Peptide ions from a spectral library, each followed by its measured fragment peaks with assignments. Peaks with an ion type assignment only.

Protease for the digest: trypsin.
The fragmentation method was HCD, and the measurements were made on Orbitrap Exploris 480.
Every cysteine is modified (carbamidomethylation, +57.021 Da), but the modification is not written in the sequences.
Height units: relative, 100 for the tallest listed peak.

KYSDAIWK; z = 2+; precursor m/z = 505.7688
101.107 6 a1
129.102 100 y1-H2O
130.086 32 y1-NH3
136.076 19 Y immonium
147.113 56 y1
159.092 26 W immonium
274.103 7 internal-SDA
275.139 4 b2-NH3
292.166 4 b2
333.192 32 y2
437.166 9 internal-YSDA
497.252 19 p-NH3++
548.241 5 b5-NH3
565.256 4 b5
632.330 7 y5
650.346 6 a6
661.326 4 b6-NH3
678.343 11 b6
719.373 26 y6
864.424 6 b7
882.435 32 y7
Probability: 99%